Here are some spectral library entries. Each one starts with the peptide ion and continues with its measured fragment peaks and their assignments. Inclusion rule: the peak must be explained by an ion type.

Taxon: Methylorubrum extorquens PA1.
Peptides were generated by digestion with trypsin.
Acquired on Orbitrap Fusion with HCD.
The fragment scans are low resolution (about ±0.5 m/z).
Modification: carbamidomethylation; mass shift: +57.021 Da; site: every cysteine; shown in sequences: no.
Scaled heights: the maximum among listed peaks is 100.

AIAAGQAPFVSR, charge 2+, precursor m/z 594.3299
157.13	93	a2+
175.06	12	y1+
185.12	75	b2+
256.11	55	b3+
299.15	11	a4+
327.29	23	b4+
586.25	37	parent-NH3++
605.37	100	y5+
606.45	19	y5+ isotope
676.44	57	y6+
677.49	11	y6+ isotope
804.44	15	y7+
861.49	78	y8+
862.49	14	y8+ isotope
932.53	44	y9+
933.66	14	y9+ isotope
1003.64	66	y10+
1004.79	19	y10+ isotope
Conf.: firm

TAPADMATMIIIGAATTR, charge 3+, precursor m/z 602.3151
145.10	22	a2+
175.08	8	y1+
377.07	11	y3+
448.40	18	y4+
458.43	7	y9++
502.31	10	b10++ or y5-NH3+
519.21	31	y5+
565.38	9	y11-H2O++
569.26	14	b6-H2O+
576.32	100	y6+
577.35	20	y6+ isotope
587.18	16	b6+
689.44	43	y7+
690.45	9	y7+ isotope
802.59	24	y8+
872.45	14	b9-H2O+
890.43	7	b9+
Conf.: firm

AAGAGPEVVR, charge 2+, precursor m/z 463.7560
115.19	45	a2+
143.05	46	b2+
175.09	18	y1+
200.09	74	b3+
243.12	27	a4+
257.09	13	y2-NH3+
271.18	9	b4+
274.08	13	y2+
291.23	8	y5-H2O++
300.25	55	y5++
328.64	54	y6++
364.41	7	y7++
373.34	18	y3+
383.69	20	y8-H2O++
454.75	8	parent-H2O++
502.30	16	y4+
599.36	83	y5+
600.47	14	y5+ isotope
639.49	8	y6-NH3+
656.44	100	y6+
657.37	36	y6+ isotope
727.41	23	y7+
728.46	7	y7+ isotope
784.51	85	y8+
785.56	17	y8+ isotope
Conf.: firm

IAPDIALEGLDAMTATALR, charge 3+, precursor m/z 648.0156
157.05	17	a2+ or y1-H2O+
175.17	16	y1+
185.10	16	b2+
359.25	21	y3+
397.16	21	b4+
460.29	27	y4+
510.29	15	b5+
531.35	28	y5+
545.84	17	b11-H2O++
581.43	25	b6+
614.44	22	y6-H2O+
632.32	100	y6+
633.17	22	y6+ isotope
763.51	33	y7+
Conf.: firm

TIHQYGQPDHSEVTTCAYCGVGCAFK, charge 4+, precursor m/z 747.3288
136.14	100	imm Y
294.13	14	y2+
449.72	15	y8++
582.32	63	y5+
681.30	23	y6+
738.41	100	y7+
739.39	24	y7+ isotope
797.61	33	y14++ or b14++
828.48	19	b7+
838.92	30	b15-H2O++
847.98	17	b15++
898.44	68	y8+
899.49	22	y8+ isotope
905.61	16	y16++
928.24	23	b16++
963.70	61	b17++
1061.61	15	y9+
1062.48	12	y9+ isotope
Conf.: firm